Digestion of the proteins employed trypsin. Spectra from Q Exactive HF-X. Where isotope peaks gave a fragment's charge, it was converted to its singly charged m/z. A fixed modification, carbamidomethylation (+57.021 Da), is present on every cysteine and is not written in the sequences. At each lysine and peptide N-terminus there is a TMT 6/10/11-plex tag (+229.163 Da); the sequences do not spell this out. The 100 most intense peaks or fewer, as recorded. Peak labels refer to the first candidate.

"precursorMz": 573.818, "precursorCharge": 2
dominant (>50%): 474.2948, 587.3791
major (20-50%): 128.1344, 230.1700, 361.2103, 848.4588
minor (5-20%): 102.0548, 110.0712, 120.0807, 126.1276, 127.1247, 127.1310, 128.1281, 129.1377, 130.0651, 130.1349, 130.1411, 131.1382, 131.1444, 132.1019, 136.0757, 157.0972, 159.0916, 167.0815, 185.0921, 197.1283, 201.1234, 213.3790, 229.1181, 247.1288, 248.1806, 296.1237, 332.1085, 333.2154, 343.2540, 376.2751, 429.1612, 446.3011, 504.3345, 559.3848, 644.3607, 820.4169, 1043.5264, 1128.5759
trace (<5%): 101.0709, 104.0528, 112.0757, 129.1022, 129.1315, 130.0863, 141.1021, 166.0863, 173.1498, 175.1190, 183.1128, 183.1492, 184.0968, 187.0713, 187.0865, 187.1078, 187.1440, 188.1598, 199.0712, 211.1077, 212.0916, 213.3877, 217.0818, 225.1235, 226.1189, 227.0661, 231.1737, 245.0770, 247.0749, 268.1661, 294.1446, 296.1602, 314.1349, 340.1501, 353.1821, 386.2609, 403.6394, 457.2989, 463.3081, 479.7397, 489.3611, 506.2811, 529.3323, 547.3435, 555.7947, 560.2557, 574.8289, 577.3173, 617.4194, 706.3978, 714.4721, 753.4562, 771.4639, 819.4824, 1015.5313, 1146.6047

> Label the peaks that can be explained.
y1 132.1019; y2 247.1288; y5 560.2557; b1 361.2103; b2 474.2948; b3 587.3791; b5 771.4639; b7 1015.5313; y2-H2O 229.1181; b5-H2O 753.4562; a1 333.2154; a2 446.3011; a3 559.3848; internal PS-CO 157.0972; internal PS-H2O 167.0815; internal PS 185.0921; internal SE-H2O 199.0712; internal SE 217.0818; internal ED-H2O 227.0661; internal ED 245.0770; internal PSE-H2O 296.1237; internal PSE 314.1349; internal SED 332.1085; internal PSED 429.1612; Imm-E 102.0548; Imm-M 104.0528; whole tag 230.1700; reporter ion 126.1276; reporter ion 127.1247; reporter ion 127.1310; reporter ion 128.1281; reporter ion 128.1344; reporter ion 129.1315; reporter ion 129.1377; reporter ion 130.1349; reporter ion 130.1411; reporter ion 131.1382; reporter ion 131.1444; whole tag iso1 231.1737

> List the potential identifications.
  MLIPSEDL - 99%

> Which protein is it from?
Transmembrane protein 184A (TMEM184A, Q6ZMB5), residues 406 to 413.